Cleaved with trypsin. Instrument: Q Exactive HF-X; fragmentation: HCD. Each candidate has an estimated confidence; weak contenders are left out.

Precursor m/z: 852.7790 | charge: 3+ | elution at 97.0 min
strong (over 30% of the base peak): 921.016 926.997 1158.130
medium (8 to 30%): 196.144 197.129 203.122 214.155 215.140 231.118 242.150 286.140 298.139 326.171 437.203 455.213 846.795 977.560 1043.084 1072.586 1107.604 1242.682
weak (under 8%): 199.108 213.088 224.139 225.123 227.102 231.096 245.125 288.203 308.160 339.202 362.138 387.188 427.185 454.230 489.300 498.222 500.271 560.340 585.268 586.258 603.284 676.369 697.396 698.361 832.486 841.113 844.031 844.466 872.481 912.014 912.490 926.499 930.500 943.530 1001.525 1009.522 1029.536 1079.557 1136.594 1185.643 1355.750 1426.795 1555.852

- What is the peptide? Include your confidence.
  GVEITGFPEAQ[Deamidated]ALGLEVFHAGTALK - 0.95

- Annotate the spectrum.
  489.300 -> y5 | 560.340 -> y6 | 697.396 -> y7 | 844.466 -> y8 | 943.530 -> y9 | 1072.586 -> y10 | 1185.643 -> y11 | 1242.682 -> y12 | 1355.750 -> y13 | 1426.795 -> y14 | 1555.852 -> y15 | 926.997 -> y18++ | 1079.557 -> y21++ | 286.140 -> b3 | 500.271 -> b5 | 926.499 -> y9-NH3 | 846.795 -> precursor-H2O+++ | 242.150 -> int. ALG | 298.139 -> int. PEA | 427.185 -> int. PEAQ[Deamidated] | 498.222 -> int. PEAQ[Deamidated]A

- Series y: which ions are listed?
  y5, y6, y7, y8, y9, y10, y11, y12, y13, y14, y15, y18 and y21.

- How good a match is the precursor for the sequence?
  Taking 852.7830 as the calculated m/z, the error equals -4.7 ppm.

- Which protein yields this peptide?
  Trifunctional purine biosynthetic protein adenosine-3 (GART, P22102), residues 351 to 375.

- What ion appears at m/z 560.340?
  The ion observed at m/z 560.340 is y6. It represents the last 6 residues (AGTALK), charge 1+.